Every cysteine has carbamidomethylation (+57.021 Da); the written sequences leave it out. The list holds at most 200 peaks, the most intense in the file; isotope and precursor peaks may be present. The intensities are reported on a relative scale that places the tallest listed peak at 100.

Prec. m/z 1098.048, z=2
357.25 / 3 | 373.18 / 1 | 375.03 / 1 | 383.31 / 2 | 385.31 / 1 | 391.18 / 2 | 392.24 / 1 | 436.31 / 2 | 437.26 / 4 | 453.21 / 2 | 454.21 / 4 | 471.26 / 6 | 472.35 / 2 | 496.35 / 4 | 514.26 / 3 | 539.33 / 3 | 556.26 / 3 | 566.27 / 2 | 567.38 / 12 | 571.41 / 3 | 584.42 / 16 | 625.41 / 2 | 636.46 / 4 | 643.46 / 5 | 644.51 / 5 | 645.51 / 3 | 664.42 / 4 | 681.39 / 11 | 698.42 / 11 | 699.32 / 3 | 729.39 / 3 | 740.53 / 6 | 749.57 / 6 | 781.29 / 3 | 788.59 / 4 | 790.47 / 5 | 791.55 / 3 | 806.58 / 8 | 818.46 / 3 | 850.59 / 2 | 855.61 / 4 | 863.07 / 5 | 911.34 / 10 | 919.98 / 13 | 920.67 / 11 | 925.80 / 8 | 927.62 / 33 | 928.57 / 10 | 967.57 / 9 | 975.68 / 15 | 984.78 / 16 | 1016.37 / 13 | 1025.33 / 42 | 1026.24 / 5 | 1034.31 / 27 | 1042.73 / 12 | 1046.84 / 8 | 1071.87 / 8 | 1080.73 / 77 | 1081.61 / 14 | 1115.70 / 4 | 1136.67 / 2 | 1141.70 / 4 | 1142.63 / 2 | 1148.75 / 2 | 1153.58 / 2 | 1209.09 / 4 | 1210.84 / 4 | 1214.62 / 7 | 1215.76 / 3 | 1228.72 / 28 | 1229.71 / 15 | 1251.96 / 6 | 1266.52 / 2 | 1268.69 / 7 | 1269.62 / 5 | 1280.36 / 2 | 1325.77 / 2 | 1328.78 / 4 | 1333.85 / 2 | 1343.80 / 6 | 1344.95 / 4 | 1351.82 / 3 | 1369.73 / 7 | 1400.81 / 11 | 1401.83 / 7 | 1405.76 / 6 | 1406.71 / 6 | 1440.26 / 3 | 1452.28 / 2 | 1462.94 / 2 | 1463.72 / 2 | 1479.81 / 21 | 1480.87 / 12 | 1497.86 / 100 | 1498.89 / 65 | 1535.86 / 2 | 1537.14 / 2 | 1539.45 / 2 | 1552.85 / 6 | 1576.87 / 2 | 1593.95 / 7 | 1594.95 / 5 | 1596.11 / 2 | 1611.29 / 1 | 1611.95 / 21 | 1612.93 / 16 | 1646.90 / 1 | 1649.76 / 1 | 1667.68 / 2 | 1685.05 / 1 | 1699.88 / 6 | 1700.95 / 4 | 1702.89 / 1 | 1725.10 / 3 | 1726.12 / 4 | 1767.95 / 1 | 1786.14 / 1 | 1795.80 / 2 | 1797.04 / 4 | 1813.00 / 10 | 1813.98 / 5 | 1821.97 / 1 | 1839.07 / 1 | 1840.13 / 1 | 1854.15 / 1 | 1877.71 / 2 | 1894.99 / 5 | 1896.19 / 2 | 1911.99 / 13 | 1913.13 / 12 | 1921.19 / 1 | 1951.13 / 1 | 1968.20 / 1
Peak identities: 383.31 -> y3 +VHK, 496.35 -> y4 +L, 643.46 -> y5 +F, 790.47 -> y6 +F, 927.62 -> y7 +H, 1042.73 -> y8 +D, 1141.70 -> y9 +V, 571.41 -> y9 2+, 1228.72 -> y10 +S, 1343.80 -> y11 +D, 1400.81 -> y12 +G, 1497.86 -> y13 +P, 749.57 -> y13 2+, 1611.95 -> y14 +N, 806.58 -> y14 2+, 1725.10 -> y15 +L, 863.07 -> y15 2+, 919.98 -> y16 2+ +N, 984.78 -> y17 2+ +E, 357.25 -> b3 +NIE, 471.26 -> b4 +N, 584.42 -> b5 +L, 698.42 -> b6 +N, 967.57 -> b9 +PGD, 1268.69 -> b12 +SVD, 1405.76 -> b13 +H, 1552.85 -> b14 +F, 1699.88 -> b15 +F, 1813.00 -> b16 +L, 1911.99 -> b17 +V, 1025.33 -> b18 2+ +H, 625.41 -> y5-H2O, 1325.77 -> y11-H2O, 1479.81 -> y13-H2O, 1593.95 -> y14-H2O, 911.34 -> y16-H2O 2+, 975.68 -> y17-H2O 2+, 453.21 -> b4-H2O, 454.21 -> b4-NH3, 567.38 -> b5-NH3, 681.39 -> b6-NH3, 1894.99 -> b17-NH3, 472.35 -> b4 isotope, 699.32 -> b6 isotope, 928.57 -> y7 isotope, 1142.63 -> y9 isotope, 1229.71 -> y10 isotope, 1269.62 -> b12 isotope, 1344.95 -> y11 isotope, 1401.83 -> y12 isotope, 1406.71 -> b13 isotope, 1480.87 -> y13-H2O isotope, 1498.89 -> y13 isotope, 1612.93 -> y14 isotope, 1700.95 -> b15 isotope, 1813.98 -> b16 isotope, 1913.13 -> b17 isotope
Best hit: NIENLNPGDSVDHFFLVHK 99%
Mods: none
Elemental formula: C99H147N27O30
Calculated mass: 2194.0807 Da
Intensity explained: 66%
Taxon: Staphylococcus aureus
Residues whose order the peaks leave open: N1-I2

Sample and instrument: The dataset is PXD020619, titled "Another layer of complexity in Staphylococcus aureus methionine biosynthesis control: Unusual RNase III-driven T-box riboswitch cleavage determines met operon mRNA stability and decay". The specimen is from Staphylococcus aureus subsp. aureus str. Newman. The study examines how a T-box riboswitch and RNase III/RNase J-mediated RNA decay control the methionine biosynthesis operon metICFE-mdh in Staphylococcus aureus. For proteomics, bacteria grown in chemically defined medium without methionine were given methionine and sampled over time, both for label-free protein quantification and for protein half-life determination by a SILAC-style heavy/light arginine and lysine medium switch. Cleaved with trypsin. Fragment masses are of low resolution, good to about 0.5 m/z.